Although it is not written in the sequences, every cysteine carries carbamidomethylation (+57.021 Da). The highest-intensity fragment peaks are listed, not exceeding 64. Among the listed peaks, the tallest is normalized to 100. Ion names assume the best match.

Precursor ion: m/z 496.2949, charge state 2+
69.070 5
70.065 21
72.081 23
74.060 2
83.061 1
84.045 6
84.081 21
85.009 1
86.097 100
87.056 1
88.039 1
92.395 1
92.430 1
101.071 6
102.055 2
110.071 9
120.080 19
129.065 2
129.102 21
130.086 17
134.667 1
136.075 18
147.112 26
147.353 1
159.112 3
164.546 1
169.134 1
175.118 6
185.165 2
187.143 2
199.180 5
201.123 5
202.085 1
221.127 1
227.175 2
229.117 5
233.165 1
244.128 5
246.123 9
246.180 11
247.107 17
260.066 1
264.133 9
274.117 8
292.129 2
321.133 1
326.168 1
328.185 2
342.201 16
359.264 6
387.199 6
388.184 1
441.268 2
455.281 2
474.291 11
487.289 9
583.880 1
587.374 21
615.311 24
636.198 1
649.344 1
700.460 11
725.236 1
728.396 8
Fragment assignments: Imm-V (72.081), Imm-Q-17 (84.045), Imm-K-17 (84.081), Imm-L/I (86.097), Imm-D (88.039), a1 (101.071), y1-18 (129.102), y1-17 (130.086), Imm-Y (136.075), y1 (147.112), IL-28 internal (199.180), LD-28 internal (201.123), IL internal (227.175), LD internal (229.117), y2 (246.180), a2 (264.133), b2-18 (274.117), b2 (292.129), DIV internal (328.185), ILD internal (342.201), y3 (359.264), b3-18 (387.199), b3-17 (388.184), LDIV internal (441.268), ILDI internal (455.281), y4 (474.291), precursor-18^2+ (487.289), y5 (587.374), b5-18 (615.311), y6 (700.460), b6-18 (728.396)
Possible identities: {"QYILDIVK": "99%"}
Mods: none
Formula: C47H78N10O13
Calculated mass: 990.5750 Da
Precursor neutral mass: 990.575 Da

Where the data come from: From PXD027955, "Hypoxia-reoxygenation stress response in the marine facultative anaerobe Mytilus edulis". organism=Mytilus edulis. The digestion used trypsin. What were the spectra measured on? Q Exactive.